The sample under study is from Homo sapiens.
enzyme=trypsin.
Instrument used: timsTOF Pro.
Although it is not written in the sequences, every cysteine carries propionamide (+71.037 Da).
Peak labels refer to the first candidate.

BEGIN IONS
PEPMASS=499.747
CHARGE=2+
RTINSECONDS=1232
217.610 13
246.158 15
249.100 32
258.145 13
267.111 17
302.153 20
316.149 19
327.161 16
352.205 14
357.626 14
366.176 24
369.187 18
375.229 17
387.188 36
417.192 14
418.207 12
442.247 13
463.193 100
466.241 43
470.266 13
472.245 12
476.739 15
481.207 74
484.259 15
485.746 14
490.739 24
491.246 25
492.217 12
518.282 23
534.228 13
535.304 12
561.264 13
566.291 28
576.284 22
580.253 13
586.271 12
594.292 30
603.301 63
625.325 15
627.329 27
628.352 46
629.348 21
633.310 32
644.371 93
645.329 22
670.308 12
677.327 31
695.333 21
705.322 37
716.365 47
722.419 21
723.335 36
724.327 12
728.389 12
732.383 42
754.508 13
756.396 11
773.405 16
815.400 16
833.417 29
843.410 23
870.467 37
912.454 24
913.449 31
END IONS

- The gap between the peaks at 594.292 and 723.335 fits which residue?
  The step is 129.043; glutamate (E) has residue mass 129.043 and matches it.

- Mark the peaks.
  - 518.282: y4+
- 633.310: y5+ +D
- 732.383: y6+ +V
- 833.417: y7+ +T
- 267.111: b2+ +[Formyl]-HT
- 366.176: b3+ +V
- 481.207: b4+ +D
- 594.292: b5+ +I
- 723.335: b6+ +E
- 258.145: y2-H2O+
- 387.188: y3-H2O+
- 815.400: y7-H2O+
- 249.100: b2-H2O+
- 463.193: b4-H2O+
- 576.284: b5-H2O+
- 705.322: b6-H2O+
- 490.739: parent-H2O++

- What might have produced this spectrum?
  [Formyl]-HTVDIEEK
Assignment confidence: 0.90

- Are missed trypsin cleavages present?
  No site was missed.

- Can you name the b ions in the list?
  b2, b3, b4, b5 and b6.

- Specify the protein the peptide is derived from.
  Septin-5 (SEPTIN5, Q99719), residues 91 to 98.